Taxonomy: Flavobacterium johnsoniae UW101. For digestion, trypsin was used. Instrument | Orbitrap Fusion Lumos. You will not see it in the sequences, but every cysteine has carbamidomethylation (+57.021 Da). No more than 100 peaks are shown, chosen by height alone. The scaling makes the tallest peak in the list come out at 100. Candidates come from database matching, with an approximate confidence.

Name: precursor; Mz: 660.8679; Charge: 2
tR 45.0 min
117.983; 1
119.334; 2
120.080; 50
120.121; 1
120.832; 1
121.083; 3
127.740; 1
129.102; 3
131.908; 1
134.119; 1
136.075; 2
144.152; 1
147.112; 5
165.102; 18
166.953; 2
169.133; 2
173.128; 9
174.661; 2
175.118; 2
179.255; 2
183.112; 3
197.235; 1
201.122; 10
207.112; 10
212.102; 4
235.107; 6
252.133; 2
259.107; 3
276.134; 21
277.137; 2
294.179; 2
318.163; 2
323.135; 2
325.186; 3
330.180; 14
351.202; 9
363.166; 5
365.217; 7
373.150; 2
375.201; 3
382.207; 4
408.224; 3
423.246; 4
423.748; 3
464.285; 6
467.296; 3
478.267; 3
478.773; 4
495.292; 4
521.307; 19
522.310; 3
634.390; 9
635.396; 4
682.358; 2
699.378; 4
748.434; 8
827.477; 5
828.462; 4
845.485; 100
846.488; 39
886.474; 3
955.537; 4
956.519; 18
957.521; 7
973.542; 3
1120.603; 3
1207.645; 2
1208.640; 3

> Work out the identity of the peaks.
147.112 -> y(1) +K; 294.179 -> y(2) +F; 351.202 -> y(3) +G; 464.285 -> y(4) +L; 521.307 -> y(5) +G; 634.390 -> y(6) +I; 748.434 -> y(7) +N; 845.485 -> y(8) +P; 423.246 -> y(8)++; 973.542 -> y(9) +Q; 1120.603 -> y(10) +F; 1207.645 -> y(11) +S; 201.122 -> b(2) +LS; 129.102 -> y(1)-H2O; 828.462 -> y(8)-NH3; 956.519 -> y(9)-NH3; 183.112 -> b(2)-H2O; 330.180 -> b(3)-H2O; 173.128 -> a(2); 207.112 -> SF-CO internal; 212.102 -> PN internal; 235.107 -> SF internal; 276.134 -> FQ internal; 325.186 -> PNI internal; 363.166 -> SFQ internal; 375.201 -> GLGF internal; 382.207 -> PNIG internal; 495.292 -> PNIGL internal; 120.080 -> immonium F; 121.083 -> immonium F isotope; 277.137 -> FQ internal isotope; 423.748 -> y(8)++ isotope; 522.310 -> y(5) isotope; 635.396 -> y(6) isotope; 846.488 -> y(8) isotope; 957.521 -> y(9)-NH3 isotope; 1208.640 -> y(11) isotope

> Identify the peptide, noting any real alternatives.
- LSFQPNIGLGFK (very strong)

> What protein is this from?
PorV/PorQ family protein (Fjoh_0288, A5FN94), residues 281 to 292.